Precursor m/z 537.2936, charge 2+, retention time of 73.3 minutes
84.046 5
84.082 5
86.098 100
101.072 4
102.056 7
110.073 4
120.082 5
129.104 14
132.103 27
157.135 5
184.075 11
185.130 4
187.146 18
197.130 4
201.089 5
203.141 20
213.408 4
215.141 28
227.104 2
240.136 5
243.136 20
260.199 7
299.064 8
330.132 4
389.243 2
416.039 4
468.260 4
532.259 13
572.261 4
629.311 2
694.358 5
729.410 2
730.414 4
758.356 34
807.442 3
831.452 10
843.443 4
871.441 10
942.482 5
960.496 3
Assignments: 132.103 = y1; 260.199 = y2; 389.243 = y3; 831.452 = y7; 960.496 = y8; 243.136 = b2; 572.261 = b5; 942.482 = b8; 215.141 = a2; 201.089 = int(EA); 330.132 = int(EAE); 84.046 = imm. E-H2O; 84.082 = imm. K-NH3; 86.098 = imm. L/I; 102.056 = imm. E
Candidate peptides:
  LEAEELEKL - 95%
Mods: none
Chemical formula: C47H80N10O18
Share of listed intensity explained: 55%
Backbone bonds with an ion: 6 of 8
Species: Homo sapiens
Neutral mass: 1072.573 Da
Residues whose order the peaks leave open: A3-E5
Another precursor seems to contribute: RIM(+15.99)DPEIAL (2+), giving 203.141 = y2; 532.259 = b4; 629.311 = b5; 758.356 = b6; 871.441 = b7

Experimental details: The sample originates from Homo sapiens. Experimental condition: strain: HAP1; material: cultured cells; extract: HLA class I immunopeptides (W6/32 immunoprecipitation). These peptides were analyzed without prior protease digestion. Spectra were acquired by HCD fragmentation; the instrument was Q Exactive HF.